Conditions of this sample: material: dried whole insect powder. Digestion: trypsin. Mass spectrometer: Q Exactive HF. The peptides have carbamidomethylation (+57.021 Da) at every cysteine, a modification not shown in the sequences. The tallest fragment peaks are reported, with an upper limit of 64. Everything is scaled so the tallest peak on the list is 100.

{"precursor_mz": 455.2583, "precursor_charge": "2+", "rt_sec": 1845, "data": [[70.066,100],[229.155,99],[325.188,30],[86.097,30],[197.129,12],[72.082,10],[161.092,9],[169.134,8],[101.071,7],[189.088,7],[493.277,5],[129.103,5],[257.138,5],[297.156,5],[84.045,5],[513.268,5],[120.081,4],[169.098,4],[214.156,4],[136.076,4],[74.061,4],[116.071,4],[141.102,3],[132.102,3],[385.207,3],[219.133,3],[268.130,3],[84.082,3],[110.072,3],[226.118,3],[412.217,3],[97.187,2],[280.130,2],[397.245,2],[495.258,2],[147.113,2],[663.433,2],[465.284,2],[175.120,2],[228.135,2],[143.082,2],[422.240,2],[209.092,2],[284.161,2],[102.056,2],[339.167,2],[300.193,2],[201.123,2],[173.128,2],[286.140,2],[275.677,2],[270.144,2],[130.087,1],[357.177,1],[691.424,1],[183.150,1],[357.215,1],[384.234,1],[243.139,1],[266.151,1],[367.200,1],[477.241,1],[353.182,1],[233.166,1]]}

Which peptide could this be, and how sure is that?
TSPVQPAPL 0.99

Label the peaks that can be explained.
immonium P (70.066); y2 (229.155); int PVQ (325.188); immonium L/I (86.097); int PV (197.129); immonium V (72.082); a2 (161.092); int PV-CO (169.134); immonium Q (101.071); b2 (189.088); int PVQPA (493.277); int QPA (297.156); immonium Q-NH3 (84.045); b5 (513.268); int PA (169.098); a1 (74.061); int PA-CO (141.102); y1 (132.102); b4 (385.207); b3-H2O (268.130); int QP (226.118); int SPVQ (412.217); y4 (397.245); b5-H2O (495.258); int VQ (228.135); int PVQP (422.240); int SPV (284.161); y3 (300.193); b3 (286.140); a4 (357.215); int PAP (266.151); b4-H2O (367.200)